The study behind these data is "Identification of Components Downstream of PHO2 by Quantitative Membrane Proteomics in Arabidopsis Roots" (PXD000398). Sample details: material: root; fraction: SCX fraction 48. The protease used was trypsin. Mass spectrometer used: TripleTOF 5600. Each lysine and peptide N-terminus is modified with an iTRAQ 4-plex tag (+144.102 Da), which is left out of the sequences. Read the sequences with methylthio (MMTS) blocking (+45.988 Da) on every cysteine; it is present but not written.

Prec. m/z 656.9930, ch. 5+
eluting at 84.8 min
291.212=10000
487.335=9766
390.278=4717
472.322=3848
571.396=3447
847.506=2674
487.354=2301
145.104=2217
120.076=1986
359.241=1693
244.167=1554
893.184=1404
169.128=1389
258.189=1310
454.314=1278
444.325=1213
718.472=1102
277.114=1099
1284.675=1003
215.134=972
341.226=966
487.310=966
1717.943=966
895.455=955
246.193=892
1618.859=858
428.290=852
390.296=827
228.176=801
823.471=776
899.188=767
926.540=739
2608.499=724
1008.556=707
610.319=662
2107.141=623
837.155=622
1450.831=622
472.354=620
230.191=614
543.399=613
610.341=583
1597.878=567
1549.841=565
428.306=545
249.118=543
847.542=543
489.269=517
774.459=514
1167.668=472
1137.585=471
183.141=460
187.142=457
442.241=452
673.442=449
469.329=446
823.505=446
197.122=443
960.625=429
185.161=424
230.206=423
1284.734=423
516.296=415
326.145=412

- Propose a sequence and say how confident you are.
  LTLVFEIVADRPIAGDKPVGEVSVPVK (99%)

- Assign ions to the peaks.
  291.212 y1, 487.335 y3, 390.278 y2, 472.322 b3, 571.396 b4, 847.506 b6, 359.241 b2, 258.189 b1, 454.314 b3-H2O, 444.325 a3, 718.472 b5, 341.226 b2-H2O, 899.188 b23^3+, 2608.499 b22, 837.155 b21^3+, 543.399 a4, 489.269 int LVFE, 774.459 y20^3+, 442.241 int VADR, 673.442 y5, 469.329 y3-H2O

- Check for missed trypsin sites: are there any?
  The peptide contains none.

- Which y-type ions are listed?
  y1, y2, y3, y5 and y20.

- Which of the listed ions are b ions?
  b1, b2, b3, b4, b5, b6, b21, b22 and b23.